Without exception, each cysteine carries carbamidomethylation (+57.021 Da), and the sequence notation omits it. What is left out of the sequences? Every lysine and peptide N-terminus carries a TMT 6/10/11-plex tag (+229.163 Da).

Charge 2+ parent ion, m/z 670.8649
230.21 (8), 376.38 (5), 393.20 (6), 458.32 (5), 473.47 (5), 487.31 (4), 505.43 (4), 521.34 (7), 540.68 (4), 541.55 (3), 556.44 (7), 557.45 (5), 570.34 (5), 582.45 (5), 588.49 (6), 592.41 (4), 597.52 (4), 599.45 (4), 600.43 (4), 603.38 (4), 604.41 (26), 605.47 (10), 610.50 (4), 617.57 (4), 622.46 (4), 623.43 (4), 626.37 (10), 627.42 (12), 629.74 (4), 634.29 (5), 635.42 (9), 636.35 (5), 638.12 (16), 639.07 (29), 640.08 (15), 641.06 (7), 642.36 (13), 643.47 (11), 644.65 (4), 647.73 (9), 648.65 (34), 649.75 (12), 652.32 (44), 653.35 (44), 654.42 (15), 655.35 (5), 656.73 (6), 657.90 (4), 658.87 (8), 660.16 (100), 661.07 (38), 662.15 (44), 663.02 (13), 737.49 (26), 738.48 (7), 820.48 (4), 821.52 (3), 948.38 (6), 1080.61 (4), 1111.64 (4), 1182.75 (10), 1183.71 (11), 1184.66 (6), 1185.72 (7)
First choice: YQTDNNK
Confidence in the match: 90%
Mods: only the fixed ones
Formula: C52[13C]8H95N13[15N]2O19
Error: +1.1 ppm
Share of listed intensity explained: 19%
Bonds covered: 5 of 6
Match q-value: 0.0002
Measured neutral mass: 1339.715 Da
Annotated peaks: 376.38 y1+, 393.20 b1+, 521.34 b2+, 604.41 y3+, 605.47 y3+ 13C, 622.46 b3+, 662.15 precursor-H2O++, 737.49 b4+, 738.48 b4+ 13C, 820.48 y5+

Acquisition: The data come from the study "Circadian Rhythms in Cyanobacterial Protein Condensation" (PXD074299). Sample species: Synechococcus elongatus PCC 7942 = FACHB-805. The sample: strain: PCC 7942; time: dawn; extract: soluble supernatant fraction. Protease: trypsin. Tandem mass spectra were obtained on Orbitrap Fusion Lumos by means of CID fragmentation. The fragment scans are low resolution (about ±0.5 m/z).